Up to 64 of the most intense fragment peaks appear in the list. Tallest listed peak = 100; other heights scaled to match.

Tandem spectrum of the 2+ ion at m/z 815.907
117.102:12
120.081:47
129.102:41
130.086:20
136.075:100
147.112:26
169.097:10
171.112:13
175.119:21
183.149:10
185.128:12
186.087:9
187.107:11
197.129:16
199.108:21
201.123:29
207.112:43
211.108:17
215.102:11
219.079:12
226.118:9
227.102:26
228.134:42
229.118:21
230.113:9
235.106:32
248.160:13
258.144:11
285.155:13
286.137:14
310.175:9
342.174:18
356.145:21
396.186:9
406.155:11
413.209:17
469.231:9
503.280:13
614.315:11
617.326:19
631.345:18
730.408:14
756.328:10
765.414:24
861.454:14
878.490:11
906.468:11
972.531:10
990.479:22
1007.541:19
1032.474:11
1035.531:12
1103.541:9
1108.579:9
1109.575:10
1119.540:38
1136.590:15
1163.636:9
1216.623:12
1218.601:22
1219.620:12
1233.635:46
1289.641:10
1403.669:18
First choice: VQNAVEEMVQNLEK
Estimated confidence: high
Could also be: n/a
Modified residues: none; Calculated monoisotopic mass: 1629.8032 Da; Intensity explained: 33%; Cleavages seen: 10 of 13; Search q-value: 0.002; Source protein: Protein FAM136A (fam136a, Q6PBU0); Species: Danio rerio; Neutral mass: 1629.799 Da; Order not fixed by the main ion series: V1-Q2, N11-E13
Fragment ions: y1 147.112 | y4 503.280 | y5 631.345 | y6 730.408 | y7 861.454 | y8 990.479 | y9 1119.540 | y10 1218.601 | y11 1289.641 | y12 1403.669 | b2 228.134 | b3 342.174 | b4 413.209 | y1-H2O 129.102 | y1-NH3 130.086 | y2-H2O 258.144 | y5-NH3 614.315 | b2-NH3 211.108 | b4-NH3 396.186 | internal NAV 285.155
Probable co-eluting peptide: SFYPEEISSMVLTK, 2+, precursor 815.91. Ions: b2 235.106 | y2 248.160 | y7 765.414 | y9 1007.541 | y10 1136.590 | y11 1233.635

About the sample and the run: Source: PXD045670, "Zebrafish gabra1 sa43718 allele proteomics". Sampled organism(s): Danio rerio. The sample: material: whole brain homogenate. Proteins were digested with trypsin. Measured on Q Exactive.